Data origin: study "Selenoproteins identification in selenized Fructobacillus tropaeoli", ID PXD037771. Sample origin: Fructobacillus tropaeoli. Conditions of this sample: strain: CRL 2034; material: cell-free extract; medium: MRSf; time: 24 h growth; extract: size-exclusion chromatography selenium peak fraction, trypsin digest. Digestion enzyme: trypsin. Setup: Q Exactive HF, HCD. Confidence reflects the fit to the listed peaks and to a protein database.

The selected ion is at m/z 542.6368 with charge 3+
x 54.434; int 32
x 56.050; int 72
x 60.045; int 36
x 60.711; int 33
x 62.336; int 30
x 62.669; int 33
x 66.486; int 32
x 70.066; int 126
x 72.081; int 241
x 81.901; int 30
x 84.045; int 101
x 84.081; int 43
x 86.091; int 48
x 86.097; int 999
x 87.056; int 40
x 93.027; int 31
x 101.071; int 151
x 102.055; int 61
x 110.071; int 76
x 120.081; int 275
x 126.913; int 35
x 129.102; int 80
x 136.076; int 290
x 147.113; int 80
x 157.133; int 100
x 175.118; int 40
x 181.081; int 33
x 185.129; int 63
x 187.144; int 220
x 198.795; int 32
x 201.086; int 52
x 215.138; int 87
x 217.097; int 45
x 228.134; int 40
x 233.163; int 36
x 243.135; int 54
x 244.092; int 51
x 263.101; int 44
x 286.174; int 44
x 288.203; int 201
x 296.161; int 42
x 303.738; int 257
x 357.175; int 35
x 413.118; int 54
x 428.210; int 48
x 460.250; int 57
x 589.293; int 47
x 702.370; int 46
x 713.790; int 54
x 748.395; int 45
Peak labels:
84.05 Imm-E-H2O
86.10 Imm-L/I
87.06 Imm-N
101.07 Imm-Q
102.06 a1
175.12 y1
201.09 b2
286.17 a3
288.20 y2
296.16 b3-H2O
428.21 int QLEG
460.25 y4
589.29 y5
702.37 y6
Call: EAIAALNLQLEGDLR - 0.90
Molecular formula: C70H120N20O24 | Calculated monoisotopic mass: 1624.8784 Da | Intensity explained: 40% | Backbone bonds with an ion: 6 of 14 | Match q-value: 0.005 | Taxon: Fructobacillus tropaeoli | Precursor neutral mass: 1624.889 Da